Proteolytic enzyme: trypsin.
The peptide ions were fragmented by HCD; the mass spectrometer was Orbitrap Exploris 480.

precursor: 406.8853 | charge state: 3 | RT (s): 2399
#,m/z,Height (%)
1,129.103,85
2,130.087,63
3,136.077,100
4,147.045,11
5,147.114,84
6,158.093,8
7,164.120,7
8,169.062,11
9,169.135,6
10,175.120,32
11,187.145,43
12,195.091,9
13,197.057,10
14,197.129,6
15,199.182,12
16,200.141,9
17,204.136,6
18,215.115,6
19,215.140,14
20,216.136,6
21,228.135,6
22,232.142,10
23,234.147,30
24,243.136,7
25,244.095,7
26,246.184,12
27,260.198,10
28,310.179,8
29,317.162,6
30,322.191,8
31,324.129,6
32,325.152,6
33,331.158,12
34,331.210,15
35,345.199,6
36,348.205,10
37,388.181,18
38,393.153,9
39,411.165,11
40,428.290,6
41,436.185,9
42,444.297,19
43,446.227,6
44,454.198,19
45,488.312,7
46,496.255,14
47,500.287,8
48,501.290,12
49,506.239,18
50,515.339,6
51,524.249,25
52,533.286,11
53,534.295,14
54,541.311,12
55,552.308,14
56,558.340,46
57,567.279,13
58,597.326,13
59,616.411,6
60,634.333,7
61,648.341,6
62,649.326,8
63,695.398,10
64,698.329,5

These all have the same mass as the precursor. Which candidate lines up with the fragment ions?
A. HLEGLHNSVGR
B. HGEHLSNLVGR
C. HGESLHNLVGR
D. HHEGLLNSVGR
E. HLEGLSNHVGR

Final answer: C, HGESLHNLVGR. Compare the matched b and y ions: 3 for A, 9 for B, 13 for C, 3 for D and 3 for E.

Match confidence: very strong
Assignments: 158.093 (y1-NH3+), 175.120 (y1+), 195.091 (b2+), 215.115 (y2-NH3+), 232.142 (y2+), 324.129 (b3+), 331.158 (b6++), 331.210 (y3+), 348.205 (y6++), 388.181 (b7++), 393.153 (b4-H2O+), 411.165 (b4+), 444.297 (y4+), 496.255 (a5+), 506.239 (b5-H2O+), 524.249 (b5+), 541.311 (y5-NH3+), 558.340 (y5+), 695.398 (y6+)